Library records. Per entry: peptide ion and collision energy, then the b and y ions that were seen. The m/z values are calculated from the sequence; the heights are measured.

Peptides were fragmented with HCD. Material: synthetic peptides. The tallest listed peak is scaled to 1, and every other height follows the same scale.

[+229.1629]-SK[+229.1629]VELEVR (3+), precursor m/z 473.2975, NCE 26
175.119/0.080[y1] 274.187/0.480[y2] 337.734/0.010[b2^2] 387.268/0.010[b3^2] 451.789/0.080[b4^2]
508.331/0.050[b5^2] 516.314/0.030[y4] 572.853/1.000[b6^2] 622.387/0.120[b7^2]

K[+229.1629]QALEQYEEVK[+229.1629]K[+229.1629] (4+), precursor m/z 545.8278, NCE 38
243.666/0.090[b2^2] 279.184/0.110[b3^2] 367.270/0.160[y2^2] 376.276/0.340[y1] 416.805/0.220[y3^2]
481.326/0.390[y4^2] 486.324/0.520[b2] 545.847/1.000[y5^2] 557.361/0.840[b3] 627.379/0.680[y6^2]
670.445/0.170[b4] 691.408/0.330[y7^2] 733.534/0.040[y2] 755.930/0.380[y8^2] 799.488/0.140[b5]
927.546/0.030[b6]

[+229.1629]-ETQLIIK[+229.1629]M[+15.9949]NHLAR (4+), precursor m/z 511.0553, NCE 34
175.119/0.214[y1] 246.156/0.107[y2] 248.653/0.143[y4^2] 409.911/0.071[y8^3] 447.606/0.036[y9^3]
460.260/0.214[b2] 496.299/0.179[y4] 557.821/0.286[y7^2] 588.319/1.000[b3] 610.342/0.107[y5]
614.363/0.464[y8^2] 642.918/0.143[b7^2] 670.905/0.179[y9^2] 701.403/0.679[b4] 727.447/0.071[y10^2]
757.377/0.036[y6] 814.487/0.179[b5]

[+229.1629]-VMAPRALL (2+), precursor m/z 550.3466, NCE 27
132.102/0.050[y1] 245.186/0.180[y2] 329.239/0.740[b1] 392.739/0.690[b5^2] 428.257/0.220[b6^2]
460.279/0.180[b2] 484.799/1.000[b7^2] 531.316/0.420[b3] 569.377/0.210[y5] 640.414/0.170[y6]
771.455/0.630[y7]

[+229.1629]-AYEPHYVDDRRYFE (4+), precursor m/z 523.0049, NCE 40
148.060/0.100[y1] 295.129/0.060[y2] 301.207/0.430[b1] 385.701/0.390[y5^2] 414.216/0.240[b5^2]
443.214/0.710[y6^2] 464.271/0.650[b2] 467.218/0.060[y10^3] 495.748/0.040[b6^2] 499.569/0.020[y11^3]
500.728/0.030[y7^2] 545.282/0.020[b7^2] 550.262/0.070[y8^2] 593.313/1.000[b3] 602.795/0.070[b8^2]
614.293/0.060[y4] 631.794/0.420[y9^2] 690.366/0.230[b4] 700.323/0.270[y10^2] 738.359/0.010[b10^2]
748.849/0.090[y11^2] 770.394/0.060[y5] 827.425/0.040[b5]

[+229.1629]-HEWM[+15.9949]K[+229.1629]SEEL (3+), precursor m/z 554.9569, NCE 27
132.102/0.231[y1] 248.639/0.077[b2^2] 261.145/0.231[y2] 341.679/0.500[b3^2] 367.229/0.269[b1]
390.187/0.038[y3] 415.197/0.538[b4^2] 477.219/0.077[y4] 491.260/0.038[y6^2] 496.272/0.423[b2]
584.299/0.115[y7^2] 593.826/1.000[b5^2] 637.342/0.346[b6^2] 682.351/0.077[b3] 701.863/1.000[b7^2]
766.384/0.577[b8^2] 834.477/0.269[y5] 981.512/0.154[y6]

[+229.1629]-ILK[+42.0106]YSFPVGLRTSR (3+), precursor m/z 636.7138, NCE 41
175.119/0.300[y1] 262.151/0.060[y2] 313.726/0.230[b3^2] 343.254/0.610[b1] 345.206/0.060[y6^2]
363.199/0.100[y3] 438.773/0.150[b5^2] 443.267/0.340[y8^2] 456.338/0.440[b2] 516.801/0.090[y9^2]
560.317/0.060[y10^2] 626.444/1.000[b3] 632.384/0.080[y5] 641.849/0.130[y11^2] 689.405/0.080[y6]
726.902/0.200[y12^2] 773.471/0.050[b11^2] 783.444/0.330[y13^2] 788.474/0.050[y7] 789.507/0.340[b4]
867.511/0.090[b13^2] 876.539/0.710[b5] 885.526/0.260[y8] 1023.608/0.080[b6] 1032.595/0.060[y9]
1282.690/0.050[y11]